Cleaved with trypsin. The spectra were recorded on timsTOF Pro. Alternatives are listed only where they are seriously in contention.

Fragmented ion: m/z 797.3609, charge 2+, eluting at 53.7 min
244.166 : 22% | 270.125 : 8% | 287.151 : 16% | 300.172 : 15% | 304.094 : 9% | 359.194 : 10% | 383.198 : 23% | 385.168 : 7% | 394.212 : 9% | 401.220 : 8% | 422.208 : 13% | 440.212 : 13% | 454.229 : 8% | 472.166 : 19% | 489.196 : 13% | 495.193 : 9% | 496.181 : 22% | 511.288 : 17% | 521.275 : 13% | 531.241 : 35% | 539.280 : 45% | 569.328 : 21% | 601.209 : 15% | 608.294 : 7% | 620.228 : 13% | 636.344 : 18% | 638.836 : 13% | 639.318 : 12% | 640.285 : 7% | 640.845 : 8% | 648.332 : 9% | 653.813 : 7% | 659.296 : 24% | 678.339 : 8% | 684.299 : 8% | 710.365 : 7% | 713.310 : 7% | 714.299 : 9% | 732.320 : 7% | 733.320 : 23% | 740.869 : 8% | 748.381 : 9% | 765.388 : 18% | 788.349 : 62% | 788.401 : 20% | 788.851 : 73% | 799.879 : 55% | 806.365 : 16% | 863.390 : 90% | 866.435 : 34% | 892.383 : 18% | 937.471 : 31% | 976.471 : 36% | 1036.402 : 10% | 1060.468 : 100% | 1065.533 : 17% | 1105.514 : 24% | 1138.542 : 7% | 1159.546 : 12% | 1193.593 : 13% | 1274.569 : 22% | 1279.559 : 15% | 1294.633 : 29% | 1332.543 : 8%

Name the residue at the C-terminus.
K (lysine).

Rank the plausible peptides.
QWC[+71.0371]EIGFQGDDPK
Estimated confidence: 99%

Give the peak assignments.
- 863.390: y8
- 788.851: prec-NH3²⁺
- 788.349: b6
- 976.471: y9
- 531.241: y5
- 659.296: y6
- 1105.514: y10
- 733.320: y12²⁺
- 244.166: y2
- 472.166: b3-NH3
- 287.151: a2
- 806.365: y7
- 1279.559: y11
- 601.209: b4-NH3
- 489.196: b3
- 359.194: y3
- 304.094: int. C[+71.0371]E
- 714.299: b5-NH3
- 1332.543: b11-H2O
- 713.310: b5-H2O
- 640.285: y11²⁺